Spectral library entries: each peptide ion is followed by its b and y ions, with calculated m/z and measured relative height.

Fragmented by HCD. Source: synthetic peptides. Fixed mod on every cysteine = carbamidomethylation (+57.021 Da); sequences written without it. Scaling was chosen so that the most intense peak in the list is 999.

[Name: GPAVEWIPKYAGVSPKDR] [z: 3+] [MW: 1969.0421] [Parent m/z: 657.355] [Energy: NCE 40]
# ProductMz  Relative  annotation
155.081  999  b2
175.119  519  y1
226.119  939  b3
258.150  60  y4++
290.146  50  y2
301.666  50  y5++
325.187  80  b4
379.711  20  y7++
418.241  40  y3
454.230  30  b5
496.762  40  y9++
515.294  240  y4
560.809  120  y10++
602.326  260  y5
609.336  230  y11++
640.309  40  b6
665.878  10  y12++
701.394  70  y6
753.393  20  b7
758.416  370  y7
829.453  420  y8
992.516  490  y9
1120.611  90  y10
1217.664  669  y11
1330.748  30  y12

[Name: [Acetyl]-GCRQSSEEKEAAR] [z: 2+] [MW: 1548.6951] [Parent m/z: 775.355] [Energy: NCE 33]
# ProductMz  Relative  annotation
175.119  999  y1
246.156  120  y2
260.070  320  b2
317.193  889  y3
416.171  490  b3
446.236  190  y4
544.230  130  b4
567.773  60  y10++
574.331  589  y5
617.262  250  b10++
631.262  120  b5
645.823  140  y11++
652.780  250  b11++
688.299  60  b12++
703.373  410  y6
718.294  120  b6
725.839  40  y12++
832.416  120  y7
847.336  390  b7
919.448  240  y8
976.379  559  b8
1006.480  470  y9
1104.474  180  b9
1134.539  360  y10
1233.516  240  b10
1304.554  60  b11
1375.591  290  b12

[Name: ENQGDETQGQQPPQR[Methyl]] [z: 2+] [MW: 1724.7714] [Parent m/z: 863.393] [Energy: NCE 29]
# ProductMz  Relative  annotation
189.135  50  y1
244.093  20  b2
372.151  30  b3
414.246  90  y3
429.173  10  b4
511.299  999  y4
544.200  20  b5
639.357  160  y5
673.242  20  b6
741.850  50  y13++
767.416  40  y6
774.290  20  b7
824.437  290  y7
902.349  30  b8
952.496  150  y8
959.370  10  b9
1053.544  160  y9
1087.429  30  b10
1182.586  70  y10
1215.487  70  b11
1297.613  40  y11
1354.635  110  y12

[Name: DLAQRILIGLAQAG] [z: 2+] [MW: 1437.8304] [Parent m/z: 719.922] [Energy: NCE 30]
# ProductMz  Relative  annotation
147.076  80  y2
229.118  110  b2
275.135  250  y3
300.155  50  b3
346.172  160  y4
405.745  60  b7++
428.214  90  b4
462.287  60  b8++
490.798  470  b9++
516.278  100  y6
547.340  230  b10++
582.859  130  b11++
584.315  130  b5
629.362  110  y7
682.406  250  b13++
697.399  160  b6
810.483  500  b7
923.567  999  b8
980.589  749  b9
1011.631  40  y10
1093.673  699  b10
1139.690  20  y11
1164.710  679  b11
1210.727  30  y12
1292.769  70  b12

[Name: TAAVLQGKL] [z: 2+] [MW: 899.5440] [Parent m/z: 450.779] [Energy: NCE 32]
# ProductMz  Relative  annotation
132.102  50  y1
173.092  999  b2
244.129  559  b3
260.197  170  y2
279.684  30  y5++
317.218  410  y3
329.218  20  y6++
343.198  90  b4
445.277  300  y4
558.361  539  y5
657.429  240  y6
728.466  529  y7
799.504  90  y8

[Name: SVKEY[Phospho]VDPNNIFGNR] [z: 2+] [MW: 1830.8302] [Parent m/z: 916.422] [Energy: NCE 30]
# ProductMz  Relative  annotation
175.119  30  y1
187.108  20  b2
315.203  20  b3
346.183  60  y3
444.245  100  b4
493.252  120  y4
606.336  20  y5
687.275  90  b5
720.379  20  y6
786.343  30  b6
823.372  370  y13++
901.370  230  b7
931.474  999  y8
1046.501  220  y9
1145.570  130  y10
1388.599  80  y11
1517.642  30  y12

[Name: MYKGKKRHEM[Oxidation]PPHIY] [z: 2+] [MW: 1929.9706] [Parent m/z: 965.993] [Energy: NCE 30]
# ProductMz  Relative  annotation
432.224  60  y3
529.277  100  y4
608.323  60  b5
626.330  589  y5
736.417  60  b6
750.384  50  b12++
754.893  130  y12++
773.365  100  y6
818.914  569  b13++
875.456  999  b14++
892.519  100  b7
900.472  50  y14++
1029.578  70  b8
1039.467  50  y8
1158.620  190  b9
1195.568  40  y9
1305.656  330  b10

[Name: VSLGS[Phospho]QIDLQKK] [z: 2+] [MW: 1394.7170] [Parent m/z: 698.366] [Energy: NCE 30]
# ProductMz  Relative  annotation
147.113  340  y1
187.108  290  b2
275.208  290  y2
403.266  170  y3
516.350  430  y4
548.774  120  y9++
605.316  500  y10++
631.377  539  y5
648.832  999  y11++
744.461  260  y6
872.520  190  y7
880.381  130  b8
1039.518  110  y8
1096.540  230  y9
1121.524  70  b10
1209.624  110  y10

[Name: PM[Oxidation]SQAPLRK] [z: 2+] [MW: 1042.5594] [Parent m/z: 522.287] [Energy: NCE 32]
# ProductMz  Relative  annotation
147.113  80  y1
245.095  410  b2
303.214  30  y2
332.127  70  b3
400.243  60  y7++
416.298  20  y3
449.234  70  b8++
460.186  50  b4
473.761  130  y8++
513.351  360  y4
531.223  50  b5
584.388  340  y5
712.446  190  y6
799.478  999  y7
946.514  180  y8

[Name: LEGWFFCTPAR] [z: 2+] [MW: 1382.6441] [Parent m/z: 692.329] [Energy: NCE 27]
# ProductMz  Relative  annotation
175.119  30  y1
243.134  380  b2
300.155  220  b3
343.209  160  y3
444.257  130  y4
449.716  60  y7++
486.235  110  b4
542.755  30  y8++
571.266  20  y9++
604.287  350  y5
633.303  60  b5
635.787  10  y10++
751.356  679  y6
780.372  30  b6
898.424  999  y7
1084.503  100  y8
1141.525  589  y9
1270.567  60  y10